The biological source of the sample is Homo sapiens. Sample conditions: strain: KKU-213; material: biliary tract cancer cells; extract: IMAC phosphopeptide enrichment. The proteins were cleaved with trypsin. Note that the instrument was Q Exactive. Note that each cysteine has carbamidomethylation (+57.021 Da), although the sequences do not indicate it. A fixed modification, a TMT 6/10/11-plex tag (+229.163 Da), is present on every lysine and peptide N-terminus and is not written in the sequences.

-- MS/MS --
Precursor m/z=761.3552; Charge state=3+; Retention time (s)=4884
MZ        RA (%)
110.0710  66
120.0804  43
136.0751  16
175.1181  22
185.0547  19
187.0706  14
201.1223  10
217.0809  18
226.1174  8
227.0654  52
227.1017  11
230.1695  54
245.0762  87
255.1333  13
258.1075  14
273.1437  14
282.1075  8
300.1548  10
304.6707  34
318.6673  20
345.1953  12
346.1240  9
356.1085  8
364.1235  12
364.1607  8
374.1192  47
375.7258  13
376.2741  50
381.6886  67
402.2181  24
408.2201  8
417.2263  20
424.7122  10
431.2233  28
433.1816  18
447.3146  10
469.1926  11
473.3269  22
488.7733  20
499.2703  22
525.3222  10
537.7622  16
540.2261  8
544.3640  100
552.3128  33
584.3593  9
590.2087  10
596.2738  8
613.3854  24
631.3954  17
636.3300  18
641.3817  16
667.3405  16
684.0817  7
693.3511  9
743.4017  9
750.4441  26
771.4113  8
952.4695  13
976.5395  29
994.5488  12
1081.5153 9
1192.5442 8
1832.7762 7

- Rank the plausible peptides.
  1. DGPHGS[Phospho]VLEEGLDDYLTR - 99%

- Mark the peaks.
  381.6886: b6-H3PO4²⁺; 110.0710: imm H; 230.1695: cleaved tag; 552.3128: y4; 431.2233: b7-H3PO4²⁺; 402.2181: b2; 499.2703: b3; 175.1181: y1; 318.6673: b4²⁺; 636.3300: b4; 136.0751: imm Y; 667.3405: y5; 952.4695: y8; 345.1953: b1; 300.1548: internal-EGL; 1081.5153: y9; 693.3511: b5; 1192.5442: y10-H2O

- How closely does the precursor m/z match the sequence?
  Calculated m/z 761.3562 implies an error of -1.3 ppm.

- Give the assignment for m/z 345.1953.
  m/z 345.1953 is b1: the first residue (D), charge 1+.

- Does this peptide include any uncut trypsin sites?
  Missed cleavages: none.